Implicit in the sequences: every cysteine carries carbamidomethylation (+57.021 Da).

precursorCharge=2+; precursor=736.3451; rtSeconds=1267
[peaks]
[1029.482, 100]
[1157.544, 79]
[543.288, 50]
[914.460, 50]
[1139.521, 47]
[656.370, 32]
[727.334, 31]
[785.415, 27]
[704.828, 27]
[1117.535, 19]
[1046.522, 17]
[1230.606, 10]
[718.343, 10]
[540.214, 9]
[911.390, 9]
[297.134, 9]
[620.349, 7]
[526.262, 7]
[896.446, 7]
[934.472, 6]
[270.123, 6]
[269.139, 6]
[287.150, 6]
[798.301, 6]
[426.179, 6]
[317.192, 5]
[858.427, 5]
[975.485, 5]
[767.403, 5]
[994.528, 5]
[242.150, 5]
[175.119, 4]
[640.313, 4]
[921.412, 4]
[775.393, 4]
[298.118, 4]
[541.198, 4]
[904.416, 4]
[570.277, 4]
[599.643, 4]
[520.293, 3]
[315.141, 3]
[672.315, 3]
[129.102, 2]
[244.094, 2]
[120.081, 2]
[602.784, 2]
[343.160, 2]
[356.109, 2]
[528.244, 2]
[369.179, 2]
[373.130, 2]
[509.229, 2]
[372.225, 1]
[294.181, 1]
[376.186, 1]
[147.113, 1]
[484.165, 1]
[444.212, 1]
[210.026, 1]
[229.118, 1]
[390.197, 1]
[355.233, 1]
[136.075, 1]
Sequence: QWQDEELPEAAR (99%)
Mods: none
Formula: C63H94N18O23
Precursor mass error: +1.2 ppm
Share of listed intensity explained: 74%
Cleavages seen: 9 of 11
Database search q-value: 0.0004
Protein match: Uncharacterized protein (PPAR00522_LOCUS8261, A0A7S0UTY0)
Precursor neutral mass: 1470.676 Da
Residues the ladder does not order: P8-E9
Fragment ions:
| m/z | ion |
|---|---|
| 175.119 | y_1 |
| 244.094 | internal QD |
| 287.150 | a_2 |
| 297.134 | b_2-H2O |
| 298.118 | b_2-NH3 |
| 315.141 | b_2 |
| 317.192 | y_3 |
| 369.179 | internal PEAA |
| 426.179 | b_3-NH3 |
| 526.262 | y_5-NH3 |
| 540.214 | b_4-H2O |
| 541.198 | b_4-NH3 |
| 543.288 | y_5 |
| 570.277 | y_10-H2O++ |
| 656.370 | y_6 |
| 672.315 | y_11++ |
| 727.334 | parent-H2O++ |
| 767.403 | y_7-H2O |
| 785.415 | y_7 |
| 798.301 | b_6-H2O |
| 896.446 | y_8-H2O |
| 911.390 | b_7-H2O |
| 914.460 | y_8 |
| 1029.482 | y_9 |
| 1139.521 | y_10-H2O |
| 1157.544 | y_10 |

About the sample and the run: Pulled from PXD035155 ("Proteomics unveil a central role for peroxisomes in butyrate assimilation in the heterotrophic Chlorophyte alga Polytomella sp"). The sample derives from Polytomella sp. SAG 198.80. The study asks which metabolic pathways let the non-photosynthetic green alga Polytomella sp. assimilate butyrate, a volatile fatty acid found in dark fermentation effluents. Cells were grown on acetate or butyrate at 1 gC/L, sampled in exponential phase and compared by label-free quantitative proteomics, with three biological replicates per carbon source. The enzyme used for digestion was trypsin. The instrument used was Q Exactive HF.